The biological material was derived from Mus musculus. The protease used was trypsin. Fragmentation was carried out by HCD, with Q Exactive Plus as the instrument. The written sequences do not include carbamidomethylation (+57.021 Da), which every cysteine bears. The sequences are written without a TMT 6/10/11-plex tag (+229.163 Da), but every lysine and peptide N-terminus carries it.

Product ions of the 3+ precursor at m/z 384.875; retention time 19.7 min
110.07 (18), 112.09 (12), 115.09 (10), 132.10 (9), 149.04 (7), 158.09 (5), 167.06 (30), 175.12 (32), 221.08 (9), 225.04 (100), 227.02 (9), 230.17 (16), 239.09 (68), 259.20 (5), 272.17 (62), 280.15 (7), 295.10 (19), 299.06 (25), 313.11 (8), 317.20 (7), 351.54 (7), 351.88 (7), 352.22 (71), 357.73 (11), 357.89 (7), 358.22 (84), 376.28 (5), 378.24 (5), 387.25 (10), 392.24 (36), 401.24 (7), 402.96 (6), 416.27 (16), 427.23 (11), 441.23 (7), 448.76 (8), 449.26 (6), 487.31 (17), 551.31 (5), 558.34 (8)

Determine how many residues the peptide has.
The peptide is 8 residues long.

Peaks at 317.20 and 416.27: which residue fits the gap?
Gap of 99.07 observed, consistent with residue mass 99.07 for valine (V).

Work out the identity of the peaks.
y1 +R	175.12
y2 +P	272.17
b1 +S	317.20
b2 +V	416.27
b3 +A	487.31
b4 +A	558.34
b5++ +R	357.73
b6++ +S[Phospho]	441.23
y1-NH3	158.09
b6-H3PO4++	392.24
p-H3PO4+++	352.22
immonium R-NH3	112.09
cleaved tag	230.17

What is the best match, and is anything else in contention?
1) SVAARS[Phospho]PR, 0.99

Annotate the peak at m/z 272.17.
m/z 272.17 is identified as y2, representing the last 2 residues (PR), charge 1+.